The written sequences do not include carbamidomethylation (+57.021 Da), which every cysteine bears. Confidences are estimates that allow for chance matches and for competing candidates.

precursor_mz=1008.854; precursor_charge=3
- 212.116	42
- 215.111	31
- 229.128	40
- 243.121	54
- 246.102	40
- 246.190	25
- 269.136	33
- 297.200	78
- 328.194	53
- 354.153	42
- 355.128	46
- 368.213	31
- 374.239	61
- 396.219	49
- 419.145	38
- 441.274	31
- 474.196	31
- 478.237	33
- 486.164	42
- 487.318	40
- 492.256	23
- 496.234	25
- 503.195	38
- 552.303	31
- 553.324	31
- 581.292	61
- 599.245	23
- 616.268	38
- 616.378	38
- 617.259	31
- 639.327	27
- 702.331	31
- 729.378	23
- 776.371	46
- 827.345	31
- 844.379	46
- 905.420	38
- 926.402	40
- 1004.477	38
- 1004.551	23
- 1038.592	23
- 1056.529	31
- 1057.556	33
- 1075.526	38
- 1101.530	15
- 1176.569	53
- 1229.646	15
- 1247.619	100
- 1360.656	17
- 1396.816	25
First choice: MNQEILDVLIVGAGPGGIATAVECEIAGVK
Posterior probability: 90%
Modifications: only the fixed ones
Chemical formula: C131H222N34O43S2
Cleavages seen: 10 of 29
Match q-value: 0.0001
Precursor neutral mass: 3023.540 Da
Residues whose order the peaks leave open: M1-E4, L6-D7, V8-L9, I10-I18, A21-V22, E23-E25, A27-K30
Marked peaks:
374.239	y4
487.318	y5 +I
905.420	y8 +ECE
1075.526	y10 +AV
1176.569	y11 +T
1247.619	y12 +A
503.195	b4
616.268	b5 +I
844.379	b7 +LD
1056.529	b9 +VL
486.164	b4-NH3
599.245	b5-NH3
827.345	b7-NH3
396.219	internal PGGIA
474.196	internal CEIA

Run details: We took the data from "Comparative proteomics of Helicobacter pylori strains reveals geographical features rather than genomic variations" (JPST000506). Experimental condition: organism: Helicobacter pylori. Digestion enzyme: trypsin.